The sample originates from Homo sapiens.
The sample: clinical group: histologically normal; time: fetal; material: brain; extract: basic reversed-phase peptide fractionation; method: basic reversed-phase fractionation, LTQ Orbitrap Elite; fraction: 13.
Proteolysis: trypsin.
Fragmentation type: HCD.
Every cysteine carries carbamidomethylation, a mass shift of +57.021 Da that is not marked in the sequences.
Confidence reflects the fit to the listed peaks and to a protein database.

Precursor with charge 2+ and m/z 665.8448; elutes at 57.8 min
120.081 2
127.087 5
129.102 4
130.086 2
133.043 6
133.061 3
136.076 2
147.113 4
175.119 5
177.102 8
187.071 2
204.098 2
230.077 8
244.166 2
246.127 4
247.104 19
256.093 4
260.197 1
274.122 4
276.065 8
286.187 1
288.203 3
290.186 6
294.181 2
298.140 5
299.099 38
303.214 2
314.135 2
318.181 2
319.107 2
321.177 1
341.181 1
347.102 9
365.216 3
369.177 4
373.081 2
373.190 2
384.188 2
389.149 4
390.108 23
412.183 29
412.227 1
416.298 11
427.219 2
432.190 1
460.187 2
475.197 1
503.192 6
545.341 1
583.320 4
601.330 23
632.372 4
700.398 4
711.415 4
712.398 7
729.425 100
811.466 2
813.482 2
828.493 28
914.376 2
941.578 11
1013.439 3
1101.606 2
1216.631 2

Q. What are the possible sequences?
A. [Carbamyl]-ADCLVPSEIRK
Reliability: 99%

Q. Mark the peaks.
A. y1-H2O 129.102, y1-NH3 130.086, immonium C(cam) 133.043, y1 147.113, b2 230.077, int CL-CO 246.127, int CL 274.122, int DC 276.065, y2-NH3 286.187, y2 303.214, int PSE 314.135, y6²⁺ 365.216, int CLV 373.190, int DCL 389.149, b3 390.108, y3 416.298, int PSEI 427.219, a4 475.197, b4 503.192, y4 545.341, int PSEIR 583.320, y5 632.372, y6-H2O 711.415, y6-NH3 712.398, y6 729.425, y7-NH3 811.466, y7 828.493, y8 941.578, y9 1101.606, y10 1216.631

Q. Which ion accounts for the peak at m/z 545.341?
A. The peak at m/z 545.341 is the ion y4, which here means the last 4 residues (EIRK), charge 1+.

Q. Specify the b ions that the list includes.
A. b2, b3 and b4.

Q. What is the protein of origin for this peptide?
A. Septin-5 (SEPTIN5, Q99719), residues 191 to 201.